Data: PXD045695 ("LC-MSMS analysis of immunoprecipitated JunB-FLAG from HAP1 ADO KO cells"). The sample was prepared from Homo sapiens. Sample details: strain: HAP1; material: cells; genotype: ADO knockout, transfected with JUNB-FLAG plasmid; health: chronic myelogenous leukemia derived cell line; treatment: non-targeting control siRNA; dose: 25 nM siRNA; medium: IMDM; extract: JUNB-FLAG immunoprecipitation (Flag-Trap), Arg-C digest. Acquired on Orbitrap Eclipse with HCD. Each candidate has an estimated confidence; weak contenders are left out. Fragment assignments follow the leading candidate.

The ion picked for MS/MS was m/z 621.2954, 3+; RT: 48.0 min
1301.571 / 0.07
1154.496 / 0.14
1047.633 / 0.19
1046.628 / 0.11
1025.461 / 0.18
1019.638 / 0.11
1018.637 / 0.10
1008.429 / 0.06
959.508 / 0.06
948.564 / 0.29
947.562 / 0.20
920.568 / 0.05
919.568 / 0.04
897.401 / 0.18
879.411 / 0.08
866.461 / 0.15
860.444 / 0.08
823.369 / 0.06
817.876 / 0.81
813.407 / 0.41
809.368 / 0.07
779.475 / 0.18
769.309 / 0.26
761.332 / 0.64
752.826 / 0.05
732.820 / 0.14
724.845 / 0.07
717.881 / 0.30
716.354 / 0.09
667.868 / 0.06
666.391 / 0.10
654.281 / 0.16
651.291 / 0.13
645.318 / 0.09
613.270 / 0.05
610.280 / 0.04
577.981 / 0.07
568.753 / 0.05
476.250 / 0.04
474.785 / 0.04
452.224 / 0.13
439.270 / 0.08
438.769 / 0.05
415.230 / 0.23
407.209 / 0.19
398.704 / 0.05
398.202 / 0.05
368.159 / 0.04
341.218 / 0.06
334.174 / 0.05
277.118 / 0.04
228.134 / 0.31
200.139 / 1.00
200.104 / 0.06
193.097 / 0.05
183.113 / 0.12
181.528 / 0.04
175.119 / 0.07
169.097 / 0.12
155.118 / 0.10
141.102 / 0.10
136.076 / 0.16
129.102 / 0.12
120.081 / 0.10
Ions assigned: 175.12 y1+ | 452.22 y3+ | 654.28 y5+ | 769.31 y6+ | 897.40 y7+ | 1025.46 y8+ | 1154.50 y9+ | 1301.57 y10+ | 651.29 y10++ | 732.82 y11++ | 761.33 y12++ | 817.88 y13++ | 228.13 b2+ | 341.22 b3+ | 1008.43 y8-NH3+ | 568.75 y9-H2O++ | 752.83 y12-NH3++ | 809.37 y13-NH3++ | 200.14 a2+ | 277.12 int FE | 334.17 int IGY | 368.16 int GYF | 120.08 immonium F | 136.08 immonium Y
Top candidate: NIIGYFEQKDSDNYR - secure
Modifications: none; Molecular formula: C82H120N22O28; Calculated monoisotopic mass: 1860.8642 Da; Precursor error: +0.1 ppm; Bond coverage: 11 of 14; Source protein: Endoplasmic reticulum resident protein 44 (ERP44, Q9BS26); Protein positions: 162-176; Protein's organism: Homo sapiens; Measured neutral mass: 1860.864 Da